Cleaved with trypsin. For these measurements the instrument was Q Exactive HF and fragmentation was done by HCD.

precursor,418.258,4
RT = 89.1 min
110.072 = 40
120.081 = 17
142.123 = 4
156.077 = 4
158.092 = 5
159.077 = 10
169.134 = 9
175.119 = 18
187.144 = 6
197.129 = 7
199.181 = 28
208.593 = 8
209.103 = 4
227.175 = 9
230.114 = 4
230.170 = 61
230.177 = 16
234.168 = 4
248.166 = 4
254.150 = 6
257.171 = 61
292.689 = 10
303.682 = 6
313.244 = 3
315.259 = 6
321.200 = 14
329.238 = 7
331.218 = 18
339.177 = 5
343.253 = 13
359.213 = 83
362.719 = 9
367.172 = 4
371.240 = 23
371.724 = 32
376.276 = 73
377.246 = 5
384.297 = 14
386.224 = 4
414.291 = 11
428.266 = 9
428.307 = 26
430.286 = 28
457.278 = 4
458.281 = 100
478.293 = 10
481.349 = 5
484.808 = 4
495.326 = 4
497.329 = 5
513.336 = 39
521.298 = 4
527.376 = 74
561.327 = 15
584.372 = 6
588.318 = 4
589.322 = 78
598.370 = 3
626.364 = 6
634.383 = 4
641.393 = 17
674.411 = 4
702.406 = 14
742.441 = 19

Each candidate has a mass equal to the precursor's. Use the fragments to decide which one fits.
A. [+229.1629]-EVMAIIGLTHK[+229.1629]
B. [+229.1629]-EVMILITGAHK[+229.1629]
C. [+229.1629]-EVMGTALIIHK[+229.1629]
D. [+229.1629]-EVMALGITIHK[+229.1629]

B
Totals of matched b and y ions: 6 for A, 15 for B, 6 for C and 6 for D.

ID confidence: 99%
What each peak is: 458.28 -> b2; 359.21 -> b1; 589.32 -> b3; 376.28 -> y1; 230.17 -> intact tag; 257.17 -> y2^2; 110.07 -> imm H; 513.34 -> y2; 371.72 -> y5^2; 430.29 -> a2; 199.18 -> int IL-28; 742.44 -> y5; 331.22 -> a1; 641.39 -> y4; 561.33 -> a3; 702.41 -> b4; 321.20 -> y4^2; 292.69 -> y3^2; 159.08 -> int TG; 227.18 -> int IL; 362.72 -> y5-18^2; 428.27 -> y6^2; 584.37 -> y3; 209.10 -> int AH; 674.41 -> a4; 230.11 -> int TGA; 495.33 -> y2-18; 367.17 -> int TGAH; 484.81 -> y7^2